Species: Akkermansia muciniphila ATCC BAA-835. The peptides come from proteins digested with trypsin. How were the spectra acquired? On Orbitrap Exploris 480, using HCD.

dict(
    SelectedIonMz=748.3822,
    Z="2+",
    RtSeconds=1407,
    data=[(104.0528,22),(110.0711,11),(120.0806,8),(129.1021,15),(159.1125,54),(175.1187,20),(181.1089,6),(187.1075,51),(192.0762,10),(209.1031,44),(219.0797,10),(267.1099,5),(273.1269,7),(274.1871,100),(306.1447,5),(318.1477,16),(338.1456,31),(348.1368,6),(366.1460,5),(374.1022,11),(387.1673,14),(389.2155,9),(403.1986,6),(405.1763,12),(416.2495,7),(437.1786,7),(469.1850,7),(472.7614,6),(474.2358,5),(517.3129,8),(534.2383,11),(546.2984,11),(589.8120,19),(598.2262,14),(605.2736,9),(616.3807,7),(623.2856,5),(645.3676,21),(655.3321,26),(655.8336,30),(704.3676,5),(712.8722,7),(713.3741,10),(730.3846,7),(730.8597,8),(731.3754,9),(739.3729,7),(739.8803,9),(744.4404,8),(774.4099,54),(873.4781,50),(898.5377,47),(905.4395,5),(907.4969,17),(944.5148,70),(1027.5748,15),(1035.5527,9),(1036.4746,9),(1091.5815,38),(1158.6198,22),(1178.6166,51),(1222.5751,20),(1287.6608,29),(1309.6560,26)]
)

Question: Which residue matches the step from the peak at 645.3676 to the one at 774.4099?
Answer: That is a gap of 129.0423, so it matches glutamate (E) (residue mass 129.0426).

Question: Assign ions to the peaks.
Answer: y1 (175.1187), y2 (274.1871), y3 (389.2155), y4 (517.3129), y5 (645.3676), y6 (774.4099), y7 (873.4781), y8 (944.5148), y8^2 (472.7614), y9 (1091.5815), y9^2 (546.2984), y10 (1178.6166), y10^2 (589.8120), y11 (1309.6560), y11^2 (655.3321), b2 (187.1075), b3 (318.1477), b4 (405.1763), b6 (623.2856), b11 (1222.5751), b4-18 (387.1673), b5-18 (534.2383), b6-18 (605.2736), a2 (159.1125), prec-18^2 (739.3729), int MS (219.0797), int SFA (306.1447), int MSF-18 (348.1368), int MSF (366.1460), imm. M (104.0528), imm. F (120.0806), y11^2+i (655.8336), prec-18^2+i (739.8803)

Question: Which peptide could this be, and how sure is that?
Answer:
- SVMSFAVEQKDVR [0.99]